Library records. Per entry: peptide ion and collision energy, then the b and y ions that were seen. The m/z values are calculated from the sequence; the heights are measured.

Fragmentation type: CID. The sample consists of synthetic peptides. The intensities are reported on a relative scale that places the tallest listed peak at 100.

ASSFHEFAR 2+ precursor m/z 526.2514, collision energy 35
(159.076 3) b2
(175.119 8) y1
(246.108 9) b3
(246.156 9) y2
(265.622 1) b5^2
(330.143 47) b6^2
(330.167 47) y5^2
(393.177 40) b4
(393.224 40) y3
(403.677 35) b7^2
(403.701 35) y6^2
(439.196 1) b8^2
(447.217 94) y7^2
(490.733 52) y8^2
(522.267 21) y4
(530.236 1) b5
(659.278 100) b6
(659.326 100) y5
(806.347 30) b7
(806.394 30) y6
(877.384 11) b8
(893.426 17) y7
(980.458 2) y8

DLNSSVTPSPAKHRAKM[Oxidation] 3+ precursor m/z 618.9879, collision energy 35
(183.096 1) y3^2
(229.118 7) b2
(261.147 1) y4^2
(294.148 1) y2
(329.676 2) y5^2
(343.161 5) b3
(365.185 1) y3
(393.724 1) y6^2
(429.242 1) y7^2
(430.193 6) b4
(477.769 5) y8^2
(517.225 4) b5
(521.285 5) y9^2
(521.286 5) y4
(569.811 25) y10^2
(599.309 6) b12^2
(658.345 4) y5
(667.839 1) b13^2
(669.869 41) y12^2
(713.385 77) y13^2
(717.341 3) b7
(745.889 2) b14^2
(756.901 45) y14^2
(781.408 3) b15^2
(786.440 1) y6
(813.923 100) y15^2
(814.394 100) b8
(845.455 8) b16^2
(857.477 1) y7
(870.465 1) y16^2
(901.426 1) b9
(954.530 1) y8
(998.479 1) b10
(1041.562 1) y9
(1069.516 1) b11
(1138.615 1) y10
(1197.611 1) b12
(1239.663 1) y11
(1334.670 1) b13
(1338.731 1) y12

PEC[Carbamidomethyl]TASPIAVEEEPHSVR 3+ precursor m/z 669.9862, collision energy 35
(227.103 13) b2
(249.643 3) y4^2
(274.187 4) y2
(298.169 9) y5^2
(361.219 11) y3
(387.133 9) b3
(427.212 5) y7^2
(488.181 10) b4
(491.733 11) y8^2
(498.278 8) y4
(541.267 25) y9^2
(559.218 13) b5
(576.786 18) y10^2
(595.331 73) y5
(633.328 2) y11^2
(646.250 16) b6
(681.854 13) y12^2
(724.374 20) y6
(725.370 37) y13^2
(743.303 4) b7
(760.889 21) y14^2
(811.413 28) y15^2
(824.370 10) b15^2
(853.416 31) y7
(856.387 27) b8
(891.428 100) y16^2
(917.420 3) b17^2
(927.424 23) b9
(955.949 15) y17^2
(982.459 36) y8
(1026.492 17) b10
(1081.527 10) y9
(1152.564 11) y10
(1155.535 5) b11
(1284.578 3) b12
(1362.701 4) y12
(1413.620 5) b13
(1449.733 1) y13
(1621.818 1) y15

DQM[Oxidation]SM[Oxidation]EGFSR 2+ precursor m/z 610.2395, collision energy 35
(175.119 3) y1
(244.093 32) b2
(262.151 41) y2
(298.145 1) y5^2
(391.128 24) b3
(409.219 27) y3
(415.179 2) y7^2
(466.241 64) y4
(478.160 8) b4
(488.697 34) y8^2
(552.726 27) y9^2
(595.283 51) y5
(625.196 10) b5
(742.319 24) y6
(754.238 24) b6
(811.260 16) b7
(829.351 100) y7
(958.328 43) b8
(976.386 92) y8
(1045.360 14) b9

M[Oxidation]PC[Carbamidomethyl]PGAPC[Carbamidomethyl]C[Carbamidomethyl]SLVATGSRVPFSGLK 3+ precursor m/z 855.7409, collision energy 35
(245.095 1) b2
(260.197 1) y2
(276.163 1) y5^2
(317.218 1) y3
(374.224 1) y7^2
(404.250 1) y4
(405.126 4) b3
(452.274 1) y8^2
(502.179 1) b4
(524.301 1) y10^2
(551.319 1) y5
(559.200 1) b5
(574.825 1) y11^2
(610.343 3) y12^2
(630.237 3) b6
(648.372 2) y6
(659.878 2) y13^2
(716.420 1) y14^2
(727.290 1) b7
(747.440 2) y7
(759.936 2) y15^2
(839.951 5) y16^2
(887.321 2) b8
(903.541 1) y8
(909.891 1) b17^2
(919.966 1) y17^2
(959.426 5) b18^2
(968.493 56) y18^2
(990.573 1) y9
(1004.011 7) y19^2
(1032.522 8) y20^2
(1047.351 2) b9
(1047.595 2) y10
(1081.048 100) y21^2
(1081.486 100) b20^2
(1134.384 1) b10
(1148.642 1) y11
(1153.513 2) b22^2
(1161.064 14) y22^2
(1210.055 5) b23^2
(1219.679 2) y12
(1247.468 1) b11
(1318.748 1) y13
(1346.536 1) b12
(1417.573 1) b13
(1431.832 1) y14
(1518.621 1) b14
(1518.864 1) y15
(1678.895 1) y16
(1917.844 1) b18
(1935.978 1) y18

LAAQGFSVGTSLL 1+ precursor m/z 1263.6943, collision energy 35
(384.224 1) b4
(433.266 1) y4
(441.246 1) b5
(490.287 2) y5
(588.314 4) b6
(589.356 5) y6
(675.346 6) b7
(676.388 22) y7
(774.414 27) b8
(823.456 18) y8
(831.436 10) b9
(880.477 38) y9
(932.484 20) b10
(1008.536 25) y10
(1019.516 22) b11
(1079.573 45) y11
(1132.600 100) b12
(1150.610 5) y12

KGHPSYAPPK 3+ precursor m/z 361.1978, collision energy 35
(147.113 3) y1
(162.095 1) b3^2
(171.113 1) y3^2
(186.124 1) b2
(206.631 1) y4^2
(210.621 1) b4^2
(244.166 2) y2
(254.137 5) b5^2
(288.163 2) y5^2
(323.183 22) b3
(335.669 1) b6^2
(341.218 12) y3
(371.188 8) b7^2
(380.205 100) y7^2
(412.255 6) y4
(419.714 12) b8^2
(448.735 1) y8^2
(468.240 5) b9^2
(477.246 14) y9^2
(507.267 1) b5
(575.319 11) y5
(662.351 3) y6
(670.331 1) b6
(741.368 1) b7
(759.404 1) y7
(838.421 1) b8

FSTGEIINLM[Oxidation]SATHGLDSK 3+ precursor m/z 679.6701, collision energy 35
(234.145 4) y2
(235.108 5) b2
(260.142 1) y5^2
(328.672 1) y6^2
(336.155 1) b3
(349.172 1) y3
(379.196 1) y7^2
(393.177 1) b4
(414.714 1) y8^2
(458.230 3) y9^2
(462.256 1) y4
(519.277 1) y5
(522.219 2) b5
(588.290 4) y11^2
(635.304 6) b6
(645.311 11) y12^2
(656.336 2) y6
(701.853 28) y13^2
(748.388 2) b7
(757.384 1) y7
(758.395 24) y14^2
(759.867 3) b14^2
(822.917 9) y15^2
(828.421 1) y8
(844.919 1) b16^2
(851.427 31) y16^2
(862.430 1) b8
(901.951 100) y17^2
(902.433 100) b17^2
(945.467 20) y18^2
(945.949 20) b18^2
(975.515 1) b9
(1062.488 1) y10
(1122.550 1) b10
(1175.573 1) y11
(1209.582 1) b11
(1402.699 1) y13

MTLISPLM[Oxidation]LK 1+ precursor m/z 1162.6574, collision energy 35
(346.180 2) b3
(407.232 23) y3
(617.369 100) y5
(704.401 91) y6
(756.432 4) b7
(817.485 22) y7
(903.468 12) b8
(930.569 19) y8
(1016.552 33) b9
(1031.617 8) y9

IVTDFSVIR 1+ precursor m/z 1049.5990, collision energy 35
(314.207 1) b3
(387.271 1) y3
(429.234 1) b4
(474.303 2) y4
(576.303 1) b5
(621.372 100) y5
(663.335 2) b6
(736.399 4) y6
(762.403 2) b7
(837.446 1) y7
(875.487 1) b8
(936.515 1) y8

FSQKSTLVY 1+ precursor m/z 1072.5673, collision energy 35
(363.166 1) b3
(394.234 1) y3
(491.261 4) b4
(495.281 1) y4
(578.293 4) b5
(582.313 1) y5
(679.341 4) b6
(710.408 4) y6
(792.425 35) b7
(838.467 5) y7
(891.493 100) b8
(925.499 1) y8